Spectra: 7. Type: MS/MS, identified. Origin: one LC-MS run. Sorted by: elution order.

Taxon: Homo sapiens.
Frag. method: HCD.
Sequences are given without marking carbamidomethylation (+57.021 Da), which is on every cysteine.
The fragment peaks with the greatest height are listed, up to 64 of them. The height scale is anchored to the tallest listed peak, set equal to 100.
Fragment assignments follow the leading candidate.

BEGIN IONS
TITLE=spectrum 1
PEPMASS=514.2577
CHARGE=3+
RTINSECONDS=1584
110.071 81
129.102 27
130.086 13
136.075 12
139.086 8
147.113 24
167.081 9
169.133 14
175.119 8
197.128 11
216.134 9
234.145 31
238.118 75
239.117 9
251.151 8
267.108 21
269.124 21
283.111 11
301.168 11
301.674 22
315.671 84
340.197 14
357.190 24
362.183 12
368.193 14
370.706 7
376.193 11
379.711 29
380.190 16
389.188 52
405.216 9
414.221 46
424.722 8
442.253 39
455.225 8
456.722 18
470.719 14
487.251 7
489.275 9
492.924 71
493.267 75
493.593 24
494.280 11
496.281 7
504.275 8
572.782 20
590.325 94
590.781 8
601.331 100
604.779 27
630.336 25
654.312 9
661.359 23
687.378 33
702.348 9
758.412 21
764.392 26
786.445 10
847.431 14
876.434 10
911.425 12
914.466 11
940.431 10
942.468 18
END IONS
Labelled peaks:
mz,ion
147.11,y1 +K
234.15,y2 +S
504.28,y5 +GNV
601.33,y6 +P
301.17,y6++
764.39,y7 +Y
911.43,y8 +M[Oxidation]
702.35,y12++
267.11,b2 +HE
380.19,b3 +L
630.34,b5 +LH
315.67,b5++
389.19,b6++ +M[Oxidation]
940.43,b7 +Y
470.72,b7++
604.78,b10++ +PGN
654.31,b11++ +V
129.10,y1-H2O
130.09,y1-NH3
216.13,y2-H2O
487.25,y5-NH3
847.43,y8-CH4SO
362.18,b3-H2O
876.43,b7-CH4SO
492.92,precursor-CH4SO+++
251.15,int LH
269.12,int PGN
368.19,int PGNV
455.23,int PGNVS
110.07,imm. H
136.08,imm. Y
Top candidate: HELLHM[Oxidation]YPGNVSK 99%
Mass error: +0.6 ppm; Source protein: DNA polymerase subunit gamma-2 (POLG2, Q9UHN1); Stretches of unproven order: L4-H5, G9-N10

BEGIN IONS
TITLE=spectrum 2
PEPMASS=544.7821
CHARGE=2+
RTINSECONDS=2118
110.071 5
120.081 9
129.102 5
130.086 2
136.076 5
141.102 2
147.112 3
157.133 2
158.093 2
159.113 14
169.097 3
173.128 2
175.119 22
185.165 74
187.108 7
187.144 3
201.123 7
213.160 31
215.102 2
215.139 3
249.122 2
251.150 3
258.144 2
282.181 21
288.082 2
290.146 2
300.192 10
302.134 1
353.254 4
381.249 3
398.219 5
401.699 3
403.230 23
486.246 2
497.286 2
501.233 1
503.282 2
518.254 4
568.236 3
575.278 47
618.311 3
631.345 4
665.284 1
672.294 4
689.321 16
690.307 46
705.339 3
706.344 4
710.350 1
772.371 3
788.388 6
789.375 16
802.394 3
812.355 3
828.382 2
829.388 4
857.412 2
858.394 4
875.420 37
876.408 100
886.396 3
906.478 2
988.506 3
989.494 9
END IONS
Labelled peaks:
mz,ion
175.12,y1 +R
290.15,y2 +D
403.23,y3 +L
518.25,y4 +D
575.28,y5 +G
690.31,y6 +N[Deamidated]
789.38,y7 +V
876.41,y8 +S
989.49,y9 +L
213.16,b2 +VL
300.19,b3 +S
158.09,y1-NH3
501.23,y4-NH3
672.29,y6-H2O
858.39,y8-H2O
486.25,y9-H2O++
282.18,b3-H2O
381.25,b4-H2O
185.17,a2
159.11,int SV-CO
169.10,int SV-H2O
173.13,int LS-CO
187.11,int SV
201.12,int LS
215.10,int VN[Deamidated]
288.08,int N[Deamidated]GD
302.13,int SVN[Deamidated]
Top candidate: VLSVN[Deamidated]GDLDR 99%
Mass error: -1.2 ppm; Source protein: DNA polymerase subunit gamma-2 (POLG2, Q9UHN1); Stretches of unproven order: none

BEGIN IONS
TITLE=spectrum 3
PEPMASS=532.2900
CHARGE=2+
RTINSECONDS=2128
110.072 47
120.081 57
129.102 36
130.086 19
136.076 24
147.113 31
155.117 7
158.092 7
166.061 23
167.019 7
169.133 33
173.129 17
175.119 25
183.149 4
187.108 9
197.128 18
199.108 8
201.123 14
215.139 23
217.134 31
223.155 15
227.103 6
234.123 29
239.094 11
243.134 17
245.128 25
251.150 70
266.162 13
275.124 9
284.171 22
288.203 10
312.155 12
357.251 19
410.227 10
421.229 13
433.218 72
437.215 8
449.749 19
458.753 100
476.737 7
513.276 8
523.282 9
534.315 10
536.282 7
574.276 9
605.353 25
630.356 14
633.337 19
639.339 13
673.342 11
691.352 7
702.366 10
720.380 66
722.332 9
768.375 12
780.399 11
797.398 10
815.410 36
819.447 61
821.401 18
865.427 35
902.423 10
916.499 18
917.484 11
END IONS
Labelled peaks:
mz,ion
147.11,y1 +K
284.17,y2 +H
421.23,y3 +H
534.32,y4 +L
605.35,y5 +A
720.38,y6 +D
819.45,y7 +V
410.23,y7++
916.50,y8 +P
458.75,y8++
245.13,b2 +FP
780.40,b7
129.10,y1-H2O
130.09,y1-NH3
266.16,y2-H2O
702.37,y6-H2O
449.75,y8-H2O++
217.13,a2
523.28,precursor-H2O++
169.13,int PV-CO
197.13,int PV
223.16,int LH-CO
251.15,int LH
275.12,int HH
312.16,int PVD
437.22,int DALH
633.34,int PVDALH
110.07,imm. H
120.08,imm. F
Top candidate: FPVDALHHK 99%
Mass error: +4.1 ppm; Source protein: DNA polymerase subunit gamma-2 (POLG2, Q9UHN1); Stretches of unproven order: none

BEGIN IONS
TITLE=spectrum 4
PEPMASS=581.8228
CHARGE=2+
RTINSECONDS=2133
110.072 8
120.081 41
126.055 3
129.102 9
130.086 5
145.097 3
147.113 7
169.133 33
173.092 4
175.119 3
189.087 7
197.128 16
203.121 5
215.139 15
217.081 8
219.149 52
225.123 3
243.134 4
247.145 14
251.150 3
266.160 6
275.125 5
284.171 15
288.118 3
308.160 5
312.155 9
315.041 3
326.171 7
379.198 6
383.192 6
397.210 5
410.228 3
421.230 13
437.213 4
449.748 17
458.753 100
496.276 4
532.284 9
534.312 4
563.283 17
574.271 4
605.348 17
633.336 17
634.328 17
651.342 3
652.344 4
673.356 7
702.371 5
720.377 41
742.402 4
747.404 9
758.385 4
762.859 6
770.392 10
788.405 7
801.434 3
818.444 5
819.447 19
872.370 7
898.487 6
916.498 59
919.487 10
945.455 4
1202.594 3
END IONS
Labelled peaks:
mz,ion
147.11,y1 +K
284.17,y2 +H
421.23,y3 +H
534.31,y4 +L
605.35,y5 +A
720.38,y6 +D
819.45,y7 +V
410.23,y7++
916.50,y8 +P
458.75,y8++
532.28,y9++ +F
247.15,b2 +VF
129.10,y1-H2O
130.09,y1-NH3
266.16,y2-H2O
702.37,y6-H2O
801.43,y7-H2O
898.49,y8-H2O
449.75,y8-H2O++
219.15,a2
169.13,int PV-CO
197.13,int PV
251.15,int LH
275.13,int HH
312.16,int PVD
383.19,int PVDA
437.21,int DALH
496.28,int PVDAL
633.34,int PVDALH
110.07,imm. H
120.08,imm. F
Top candidate: VFPVDALHHK 99%
Mass error: +1.3 ppm; Source protein: DNA polymerase subunit gamma-2 (POLG2, Q9UHN1); Stretches of unproven order: none

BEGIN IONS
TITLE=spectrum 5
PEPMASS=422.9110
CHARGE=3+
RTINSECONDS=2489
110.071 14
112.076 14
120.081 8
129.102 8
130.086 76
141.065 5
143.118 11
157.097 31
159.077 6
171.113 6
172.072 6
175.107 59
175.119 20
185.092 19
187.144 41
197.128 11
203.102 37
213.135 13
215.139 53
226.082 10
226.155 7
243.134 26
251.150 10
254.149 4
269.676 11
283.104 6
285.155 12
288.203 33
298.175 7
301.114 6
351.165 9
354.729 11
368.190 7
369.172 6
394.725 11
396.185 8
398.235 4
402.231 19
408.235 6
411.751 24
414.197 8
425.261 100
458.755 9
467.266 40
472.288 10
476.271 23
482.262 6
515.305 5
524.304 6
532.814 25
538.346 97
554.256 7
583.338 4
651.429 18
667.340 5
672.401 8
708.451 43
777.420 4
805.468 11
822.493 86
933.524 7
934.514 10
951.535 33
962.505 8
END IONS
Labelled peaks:
mz,ion
175.12,y1 +R
288.20,y2 +L
425.26,y3 +H
213.14,y3++
538.35,y4 +I
269.68,y4++
651.43,y5 +L
708.45,y6 +G
354.73,y6++
822.49,y7 +N
411.75,y7++
951.54,y8 +E
476.27,y8++
532.81,y9++ +L
583.34,y10++ +T
203.10,b2 +TT
408.24,y3-NH3
805.47,y7-NH3
933.52,y8-H2O
934.51,y8-NH3
467.27,y8-H2O++
524.30,y9-NH3++
185.09,b2-H2O
298.18,b3-H2O
175.11,a2
143.12,int GL-CO
171.11,int GL
172.07,int NG
187.14,int TL-CO
197.13,int TL-H2O
215.14,int TL
243.13,int LE
251.15,int IH
283.10,int ENG-H2O
285.16,int NGL
301.11,int ENG
414.20,int LENG
110.07,imm. H
Top candidate: TTLENGLIHLR 99%
Mass error: +1.6 ppm; Source protein: DNA polymerase subunit gamma-2 (POLG2, Q9UHN1); Stretches of unproven order: none

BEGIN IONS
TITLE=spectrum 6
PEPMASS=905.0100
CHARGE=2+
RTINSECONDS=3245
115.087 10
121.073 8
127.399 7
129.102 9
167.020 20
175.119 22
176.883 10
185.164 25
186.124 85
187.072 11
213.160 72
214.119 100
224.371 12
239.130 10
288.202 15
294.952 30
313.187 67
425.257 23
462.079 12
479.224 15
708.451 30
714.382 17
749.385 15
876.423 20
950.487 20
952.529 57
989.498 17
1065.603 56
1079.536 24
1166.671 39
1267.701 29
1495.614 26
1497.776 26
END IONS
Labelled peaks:
mz,ion
175.12,y1 +R
288.20,y2 +L
425.26,y3 +H
708.45,y6 +GLI
952.53,y8 +EN[Deamidated]
1065.60,y9 +L
1166.67,y10 +T
1267.70,y11 +T
1497.78,y13 +TE
749.39,y13++
213.16,b2 +VL
185.16,a2
Top candidate: VLVTETTLEN[Deamidated]GLIHLR 99%
Mass error: +0.6 ppm; Source protein: DNA polymerase subunit gamma-2 (POLG2, Q9UHN1); Stretches of unproven order: V1-L2, T4-E5, E9-N10, G11-I13

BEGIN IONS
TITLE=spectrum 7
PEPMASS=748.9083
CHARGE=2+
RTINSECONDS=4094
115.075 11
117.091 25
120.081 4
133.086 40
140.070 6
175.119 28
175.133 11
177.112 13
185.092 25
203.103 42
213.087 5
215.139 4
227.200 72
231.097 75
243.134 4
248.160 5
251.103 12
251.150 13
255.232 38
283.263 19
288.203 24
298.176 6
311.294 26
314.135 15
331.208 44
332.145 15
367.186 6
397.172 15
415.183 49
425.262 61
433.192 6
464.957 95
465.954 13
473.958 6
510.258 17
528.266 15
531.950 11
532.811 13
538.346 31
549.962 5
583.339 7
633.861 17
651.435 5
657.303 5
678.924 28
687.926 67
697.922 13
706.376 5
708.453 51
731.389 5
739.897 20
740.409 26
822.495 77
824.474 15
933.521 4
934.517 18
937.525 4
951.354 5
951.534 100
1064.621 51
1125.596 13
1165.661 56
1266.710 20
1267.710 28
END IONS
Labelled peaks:
mz,ion
175.12,y1 +R
288.20,y2 +L
425.26,y3 +H
538.35,y4 +I
651.44,y5 +L
708.45,y6 +G
822.50,y7 +N
951.53,y8 +E
1064.62,y9 +L
532.81,y9++
1165.66,y10 +T
583.34,y10++
1266.71,y11 +T
633.86,y11++
231.10,b2 +TE
332.15,b3 +T
433.19,b4 +T
933.52,y8-H2O
934.52,y8-NH3
213.09,b2-H2O
314.14,b3-H2O
415.18,b4-H2O
528.27,b5-H2O
657.30,b6-H2O
203.10,a2
739.90,precursor-H2O++
215.14,int TL
243.13,int LE
251.15,int IH
1267.71,y11 isotope
Top candidate: TETTLENGLIHLR 99%
Mass error: +1.7 ppm; Source protein: DNA polymerase subunit gamma-2 (POLG2, Q9UHN1); Stretches of unproven order: T1-E2